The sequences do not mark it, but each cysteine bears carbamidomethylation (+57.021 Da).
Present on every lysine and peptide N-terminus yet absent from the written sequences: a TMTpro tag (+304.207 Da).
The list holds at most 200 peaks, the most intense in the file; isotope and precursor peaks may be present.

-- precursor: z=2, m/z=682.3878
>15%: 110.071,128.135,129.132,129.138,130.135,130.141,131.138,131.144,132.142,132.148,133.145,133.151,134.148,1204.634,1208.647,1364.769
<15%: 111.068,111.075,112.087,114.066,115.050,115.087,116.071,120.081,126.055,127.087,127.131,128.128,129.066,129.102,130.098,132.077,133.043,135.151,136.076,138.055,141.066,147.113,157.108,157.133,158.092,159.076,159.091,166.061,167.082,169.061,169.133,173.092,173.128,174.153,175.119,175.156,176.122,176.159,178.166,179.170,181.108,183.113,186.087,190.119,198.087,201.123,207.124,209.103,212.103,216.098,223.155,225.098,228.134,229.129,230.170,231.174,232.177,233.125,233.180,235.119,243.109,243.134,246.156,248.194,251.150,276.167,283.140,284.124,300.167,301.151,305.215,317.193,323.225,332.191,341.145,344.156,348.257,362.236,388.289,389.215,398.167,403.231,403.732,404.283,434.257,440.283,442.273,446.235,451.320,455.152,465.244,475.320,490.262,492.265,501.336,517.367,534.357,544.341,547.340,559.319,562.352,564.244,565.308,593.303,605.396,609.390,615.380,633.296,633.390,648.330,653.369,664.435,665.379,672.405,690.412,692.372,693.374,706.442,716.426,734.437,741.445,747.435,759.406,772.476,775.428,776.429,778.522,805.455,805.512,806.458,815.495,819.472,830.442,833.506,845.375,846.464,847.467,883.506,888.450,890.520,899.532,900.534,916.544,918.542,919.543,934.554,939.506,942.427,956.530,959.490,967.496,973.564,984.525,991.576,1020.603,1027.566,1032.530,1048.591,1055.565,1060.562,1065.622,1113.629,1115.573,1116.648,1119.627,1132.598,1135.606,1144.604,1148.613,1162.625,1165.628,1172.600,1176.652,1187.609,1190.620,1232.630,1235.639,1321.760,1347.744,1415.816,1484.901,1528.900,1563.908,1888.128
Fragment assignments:
  128.135 tag reporter
  129.132 tag reporter
  130.135 tag reporter
  130.141 tag reporter
  134.148 tag reporter
  129.138 tag reporter
  131.144 tag reporter
  133.145 tag reporter
  132.148 tag reporter
  133.151 tag reporter
  131.138 tag reporter
  132.142 tag reporter
  175.119 y1
  305.215 whole tag
  317.193 y3
  692.372 b3
  593.303 b2
  900.534 b5-H2O
  805.455 b4
  158.092 y1-NH3
  672.405 y6
  465.244 b1
  300.167 y3-NH3
  559.319 y5
  446.235 y4
  128.128 tag reporter
  229.129 y2-NH3
  176.122 y1 M+1
  112.087 R-NH3 immonium
  246.156 y2
  899.532 y8
  127.131 tag reporter
  133.043 C(cam) immonium
  565.308 a2
  135.151 tag reporter
  918.542 b5
  157.108 y1-H2O
Best candidate: CQVLLEAAR, probability 90%
Mass error: -0.3 ppm; Share of listed intensity explained: 54%; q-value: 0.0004; Protein's organism: Rattus norvegicus; Stretches of unproven order: none

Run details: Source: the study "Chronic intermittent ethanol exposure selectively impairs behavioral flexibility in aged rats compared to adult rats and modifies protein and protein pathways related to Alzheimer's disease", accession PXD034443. Sampled organism(s): Rattus norvegicus. Sample conditions: material: hippocampus; time: aged (70 weeks old at start); tmt mix: ethanol gavage and water gavage rats; fraction: 1. The protein sample was treated with trypsin for digestion. What were the spectra measured on? Q Exactive HF.